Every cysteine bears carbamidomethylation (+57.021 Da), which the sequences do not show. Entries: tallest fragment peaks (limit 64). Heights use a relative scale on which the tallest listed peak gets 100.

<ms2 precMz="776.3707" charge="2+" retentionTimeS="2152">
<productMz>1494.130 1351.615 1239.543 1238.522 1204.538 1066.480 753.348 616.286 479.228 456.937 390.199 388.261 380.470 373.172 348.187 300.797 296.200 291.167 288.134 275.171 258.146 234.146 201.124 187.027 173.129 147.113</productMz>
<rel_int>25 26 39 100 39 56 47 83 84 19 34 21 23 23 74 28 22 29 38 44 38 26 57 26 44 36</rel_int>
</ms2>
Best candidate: LSIGDGQQHHMGGSK (0.99)
Theoretical neutral mass: 1550.7260 Da
Precursor error: +0.6 ppm
Share of listed intensity explained: 72%
Cleavages seen: 10 of 14
Taxon: Rattus norvegicus
Observed mass: 1550.727 Da
Stretches of unproven order: L1-S2, G4-D5, G6-Q8
Fragment assignments: {"147.113": "y1", "234.146": "y2", "291.167": "y3", "348.187": "y4", "479.228": "y5", "616.286": "y6", "753.348": "y7", "1066.480": "y10", "1238.522": "y12", "1351.615": "y13", "201.124": "b2", "1204.538": "b11", "296.200": "b3-18", "173.129": "a2", "258.146": "SIG internal", "373.172": "SIGD internal"}

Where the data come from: The sample was obtained from Rattus norvegicus. The study asks how long-term dietary disulfiram changes the liver proteome in relation to its anti-obesity effects. Male Sprague-Dawley rats were fed standard diet alone or supplemented with a low or high dose of disulfiram for 12 weeks (8 per group). Livers were analysed by label-free proteomics. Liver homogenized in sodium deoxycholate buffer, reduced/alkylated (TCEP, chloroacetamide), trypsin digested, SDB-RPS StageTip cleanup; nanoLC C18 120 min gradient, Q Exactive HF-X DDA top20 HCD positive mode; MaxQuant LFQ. The sample was digested using trypsin. Fragmentation method: HCD.